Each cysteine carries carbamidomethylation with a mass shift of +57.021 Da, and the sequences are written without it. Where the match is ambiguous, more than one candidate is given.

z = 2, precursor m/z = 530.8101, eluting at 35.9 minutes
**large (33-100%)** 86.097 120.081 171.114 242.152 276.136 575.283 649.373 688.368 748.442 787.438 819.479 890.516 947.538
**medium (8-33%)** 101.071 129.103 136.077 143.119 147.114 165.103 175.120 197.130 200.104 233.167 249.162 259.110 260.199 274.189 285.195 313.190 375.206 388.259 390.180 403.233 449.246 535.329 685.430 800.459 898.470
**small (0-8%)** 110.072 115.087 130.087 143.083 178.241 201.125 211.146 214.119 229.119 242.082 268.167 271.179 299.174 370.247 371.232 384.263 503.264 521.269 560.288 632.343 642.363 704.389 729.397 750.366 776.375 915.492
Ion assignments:
86.10  immonium L/I
101.07  immonium Q
115.09  int. AA-CO
120.08  immonium F
129.10  y1-H2O
130.09  y1-NH3
143.08  int. AA
143.12  a2
147.11  y1
171.11  b2
200.10  int. GAA
214.12  int. VN
242.15  b3
260.20  y2
285.20  a4
299.17  int. GAAV
313.19  b4
370.25  y3-H2O
371.23  y3-NH3
388.26  y3
390.18  int. NFQ
503.26  int. NFQL
535.33  y4
632.34  y5-NH3
649.37  y5
748.44  y6
819.48  y7
890.52  y8
947.54  y9
ID: LGAAVNFQLK
How sure: confident, 99%
Modified residues: none | Molecular formula: C49H81N13O13 | Theoretical neutral mass: 1059.6077 Da | Error: -1.9 ppm | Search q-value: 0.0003 | Precursor neutral mass: 1059.606 Da
Likely interfering peptide: FQVIGDIDR, 2+, precursor 531.78. Ions: y1 175.12, b2 276.14, b3 375.21, y3 403.23, y5 575.28, y6 688.37, y7 787.44, y8 915.49

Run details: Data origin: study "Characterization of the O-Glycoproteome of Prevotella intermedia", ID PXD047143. The sample originates from Prevotella intermedia ATCC 25611 = DSM 20706. Sample conditions: strain: ATCC 25611. Digestion of the proteins employed trypsin. Measured on Orbitrap Fusion Lumos (HCD).